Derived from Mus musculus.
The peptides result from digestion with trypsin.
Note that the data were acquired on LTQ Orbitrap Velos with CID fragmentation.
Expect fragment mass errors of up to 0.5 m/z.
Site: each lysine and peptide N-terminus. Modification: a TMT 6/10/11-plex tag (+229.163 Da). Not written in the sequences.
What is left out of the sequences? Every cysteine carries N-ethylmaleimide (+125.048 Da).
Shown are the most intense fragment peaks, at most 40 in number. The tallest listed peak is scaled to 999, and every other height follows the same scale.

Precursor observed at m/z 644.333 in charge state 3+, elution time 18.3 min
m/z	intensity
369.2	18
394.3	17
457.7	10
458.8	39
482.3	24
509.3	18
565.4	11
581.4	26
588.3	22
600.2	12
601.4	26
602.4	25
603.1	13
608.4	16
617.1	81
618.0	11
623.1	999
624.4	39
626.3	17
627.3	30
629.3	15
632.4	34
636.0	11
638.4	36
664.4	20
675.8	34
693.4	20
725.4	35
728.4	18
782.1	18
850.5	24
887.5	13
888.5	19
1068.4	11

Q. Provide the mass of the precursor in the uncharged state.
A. Mass (neutral) 1929.977 Da, computed as (m/z − 1.00728) × 3.

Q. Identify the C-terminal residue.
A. Arginine, i.e. R.

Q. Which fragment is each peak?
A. y5 (581.4) | b6++ (458.8) | b9++ (675.8) | b10++ (725.4) | b12++ (850.5) | p-H2O+++ (638.4)

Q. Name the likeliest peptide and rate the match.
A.
  RNSAEETWM(ox)VIHGR, high, 99%

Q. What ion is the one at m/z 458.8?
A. The ion b6++ accounts for m/z 458.8: the first 6 residues (RNSAEE), charge 2+.

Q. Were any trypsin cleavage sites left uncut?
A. Missed after R1; count 1.

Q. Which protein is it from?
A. Cytochrome b5 type B (Cyb5b, Q9CQX2), residues 31 to 44.

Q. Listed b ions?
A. b6, b9, b10 and b12.